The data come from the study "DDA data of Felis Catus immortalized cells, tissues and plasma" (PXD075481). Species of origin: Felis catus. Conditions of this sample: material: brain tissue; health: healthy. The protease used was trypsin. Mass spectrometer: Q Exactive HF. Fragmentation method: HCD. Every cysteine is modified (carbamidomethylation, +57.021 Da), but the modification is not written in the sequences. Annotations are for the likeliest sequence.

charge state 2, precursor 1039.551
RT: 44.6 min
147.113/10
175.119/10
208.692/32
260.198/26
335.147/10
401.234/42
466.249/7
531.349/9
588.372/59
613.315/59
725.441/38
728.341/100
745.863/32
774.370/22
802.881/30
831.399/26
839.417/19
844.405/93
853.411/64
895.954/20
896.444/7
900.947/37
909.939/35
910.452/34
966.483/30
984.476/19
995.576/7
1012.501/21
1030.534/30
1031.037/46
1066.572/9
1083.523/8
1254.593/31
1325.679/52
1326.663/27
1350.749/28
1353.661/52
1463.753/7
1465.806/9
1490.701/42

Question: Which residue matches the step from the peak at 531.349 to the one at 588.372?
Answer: Peak-to-peak difference 57.023; matches glycine (G), residue mass 57.021.

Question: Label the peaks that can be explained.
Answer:
m/z 147.11: y_1
m/z 260.20: y_2
m/z 531.35: y_5
m/z 588.37: y_6
m/z 725.44: y_7
m/z 995.58: y_10
m/z 1350.75: y_14
m/z 839.42: y_17 2+
m/z 401.23: b_3
m/z 613.32: b_5
m/z 728.34: b_6
m/z 1012.50: b_9
m/z 1083.52: b_10
m/z 1254.59: b_12
m/z 1353.66: b_13
m/z 1490.70: b_14
m/z 745.86: b_14 2+
m/z 774.37: b_15 2+
m/z 802.88: b_16 2+
m/z 853.41: b_17 2+
m/z 909.94: b_18 2+
m/z 966.48: b_19 2+
m/z 844.41: b_17-H2O 2+
m/z 900.95: b_18-H2O 2+
m/z 1030.53: p-H2O 2+
m/z 1031.04: p-NH3 2+

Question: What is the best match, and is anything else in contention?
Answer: IMRPDDANVAGNVHGGTILK [firm]

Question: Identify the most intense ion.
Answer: m/z 728.341 is due to b_6, that is, the first 6 residues (IMRPDD), charge 1+.